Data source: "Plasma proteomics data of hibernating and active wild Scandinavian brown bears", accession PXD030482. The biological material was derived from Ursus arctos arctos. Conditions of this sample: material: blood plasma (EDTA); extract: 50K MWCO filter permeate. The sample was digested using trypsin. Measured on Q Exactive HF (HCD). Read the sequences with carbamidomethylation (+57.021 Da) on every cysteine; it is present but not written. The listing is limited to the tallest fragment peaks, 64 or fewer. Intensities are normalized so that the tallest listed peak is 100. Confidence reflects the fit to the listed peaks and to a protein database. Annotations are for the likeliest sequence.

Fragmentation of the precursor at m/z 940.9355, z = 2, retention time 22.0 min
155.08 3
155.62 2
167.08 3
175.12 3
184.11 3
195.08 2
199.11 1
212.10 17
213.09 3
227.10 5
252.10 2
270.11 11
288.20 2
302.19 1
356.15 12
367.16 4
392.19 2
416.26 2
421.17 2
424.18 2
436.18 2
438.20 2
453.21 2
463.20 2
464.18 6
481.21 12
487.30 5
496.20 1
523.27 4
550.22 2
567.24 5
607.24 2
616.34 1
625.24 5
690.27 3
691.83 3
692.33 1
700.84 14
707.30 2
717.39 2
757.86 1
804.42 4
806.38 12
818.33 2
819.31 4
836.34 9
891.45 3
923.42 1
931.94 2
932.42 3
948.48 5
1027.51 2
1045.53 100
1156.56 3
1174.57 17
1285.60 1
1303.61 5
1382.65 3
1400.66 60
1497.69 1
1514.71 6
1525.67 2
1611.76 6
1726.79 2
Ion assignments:
  175.12 y1+
  288.20 y2+
  416.26 y3+
  487.30 y4+
  616.34 y5+
  717.39 y6+
  804.42 y7+
  891.45 y8+
  948.48 y9+
  1045.53 y10+
  523.27 y10++
  1174.57 y11+
  1303.61 y12+
  1400.66 y13+
  700.84 y13++
  1514.71 y14+
  757.86 y14++
  1611.76 y15+
  806.38 y15++
  1726.79 y16+
  155.08 b2+
  270.11 b3+
  367.16 b4+
  481.21 b5+
  707.30 b7+
  836.34 b8+
  1027.51 y10-H2O+
  1156.56 y11-H2O+
  1285.60 y12-H2O+
  1382.65 y13-H2O+
  691.83 y13-H2O++
  692.33 y13-NH3++
  1497.69 y14-NH3+
  252.10 b3-H2O+
  463.20 b5-H2O+
  464.18 b5-NH3+
  690.27 b7-NH3+
  818.33 b8-H2O+
  819.31 b8-NH3+
  453.21 a5+
  931.94 p-H2O++
  932.42 p-NH3++
  184.11 internal-PN-CO
  199.11 internal-PE-CO
  212.10 internal-PN
  213.09 internal-PD
  227.10 internal-PE
  356.15 internal-PEE
  424.18 internal-PDPN
  438.20 internal-PNPE
  567.24 internal-PNPEE
Possible identities: {"GPDPNPEEPGSSTEAQIR": 0.99}
PTMs: none
Chemical formula: C77H121N23O32
Precursor error: +0.9 ppm
Bonds covered: 16 of 17
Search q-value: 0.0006
Protein match: Superoxide dismutase [Cu-Zn] (SOD3, A0A452R3E5)
Protein positions: 21-38